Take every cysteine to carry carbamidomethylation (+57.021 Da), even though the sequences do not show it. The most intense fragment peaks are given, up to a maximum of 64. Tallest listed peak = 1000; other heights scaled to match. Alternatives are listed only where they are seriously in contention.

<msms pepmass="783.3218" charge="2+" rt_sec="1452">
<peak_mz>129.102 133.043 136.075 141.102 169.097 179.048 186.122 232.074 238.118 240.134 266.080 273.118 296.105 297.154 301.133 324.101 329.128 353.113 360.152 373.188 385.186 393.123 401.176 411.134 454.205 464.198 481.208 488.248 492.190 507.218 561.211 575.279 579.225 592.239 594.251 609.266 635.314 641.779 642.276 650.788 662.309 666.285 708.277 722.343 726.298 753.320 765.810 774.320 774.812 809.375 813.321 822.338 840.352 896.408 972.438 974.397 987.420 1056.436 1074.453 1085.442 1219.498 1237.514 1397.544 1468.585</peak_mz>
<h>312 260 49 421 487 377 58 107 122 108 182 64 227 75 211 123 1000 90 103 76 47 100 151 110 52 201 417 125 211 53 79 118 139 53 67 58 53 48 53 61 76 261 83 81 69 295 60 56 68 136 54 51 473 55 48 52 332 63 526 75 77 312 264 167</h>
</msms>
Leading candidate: PACYSFSSGQKSSC, 99%
Modified residues: only the fixed ones | Formula: C64H96N18O24S2 | Precursor error: +0.3 ppm | Bonds covered: 13 of 13 | Neutral mass: 1564.629 Da | Order not fixed by the main ion series: none
Peak annotations: b3 (329.128); y10 (1074.453); b2 (169.097); y8 (840.352); a2 (141.102); y4 (481.208); y1 (179.048); y9 (987.420); y11 (1237.514); y7 (753.320); y12 (1397.544); y6 (666.285); imm. C(cam) (133.043); CY-CO internal (296.105); b4 (492.190); a3 (301.133); a4 (464.198); y2 (266.080); y13 (1468.585); b5 (579.225); CY internal (324.101); CYS internal (411.134); AC internal (232.074); SSGQ internal (360.152); CYS-H2O internal (393.123); y3 (353.113); b6-H2O (708.277); b5-H2O (561.211); y11-H2O (1219.498); b10 (1085.442); b6 (726.298); p-NH3²⁺ (774.812); SGQ internal (273.118); y10-H2O (1056.436); b12²⁺ (650.788); y5 (609.266); p-H2O²⁺ (774.320); b7 (813.321); b12-NH3²⁺ (642.276); y5-NH3 (592.239); y8-H2O (822.338); imm. Y (136.075); b12-H2O²⁺ (641.779)

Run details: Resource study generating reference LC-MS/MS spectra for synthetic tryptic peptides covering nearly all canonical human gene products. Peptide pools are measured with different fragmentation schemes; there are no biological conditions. Method used for fragmentation: HCD. No biological sample was used; the peptides were synthesised.